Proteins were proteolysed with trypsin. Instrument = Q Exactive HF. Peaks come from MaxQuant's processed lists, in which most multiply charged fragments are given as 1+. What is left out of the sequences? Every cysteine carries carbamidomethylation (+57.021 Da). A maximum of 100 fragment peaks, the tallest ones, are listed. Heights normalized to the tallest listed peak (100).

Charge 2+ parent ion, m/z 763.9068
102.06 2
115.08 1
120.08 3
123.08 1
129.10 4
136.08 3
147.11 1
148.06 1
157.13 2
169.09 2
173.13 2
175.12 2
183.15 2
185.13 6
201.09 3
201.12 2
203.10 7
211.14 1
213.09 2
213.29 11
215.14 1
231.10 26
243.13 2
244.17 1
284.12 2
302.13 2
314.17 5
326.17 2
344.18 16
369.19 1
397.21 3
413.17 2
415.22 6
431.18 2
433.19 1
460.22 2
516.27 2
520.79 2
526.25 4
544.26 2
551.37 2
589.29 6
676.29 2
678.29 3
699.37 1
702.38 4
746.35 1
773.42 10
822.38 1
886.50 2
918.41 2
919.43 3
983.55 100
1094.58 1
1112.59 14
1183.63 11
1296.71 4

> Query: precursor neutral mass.
1525.799 Da, calculated as (m/z − 1.00728) × 2.

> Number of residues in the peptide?
The peptide has 14 residues.

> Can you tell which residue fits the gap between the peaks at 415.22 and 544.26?
Here the gap is 129.04, a match for glutamate (E) with its residue mass of 129.04.

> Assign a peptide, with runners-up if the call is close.
TELAEPIAIRPTSE
Posterior probability: 99%

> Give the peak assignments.
y9 983.55 | b2 231.10 | b3 344.18 | y10 1112.59 | y11 1183.63 | y7 773.42 | a2 203.10 | internal-LA 185.13 | y5 589.29 | b4 415.22 | internal-ELA 314.17 | y12 1296.71 | y6 702.38 | b5-H2O 526.25 | b4-H2O 397.21 | internal-AE 201.09 | b5 544.26 | internal-LA-CO 157.13 | imm(E) 102.06 | internal-PIAIR 551.37 | y8 886.50 | b3-H2O 326.17 | b2-H2O 213.09 | internal-PI-CO 183.15 | a5 516.27 | internal-EL 243.13 | internal-PI 211.14 | y4 433.19 | internal-EL-CO 215.14 | y10-H2O 1094.58 | y1 148.06

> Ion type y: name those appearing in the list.
y1, y4, y5, y6, y7, y8, y9, y10, y11 and y12.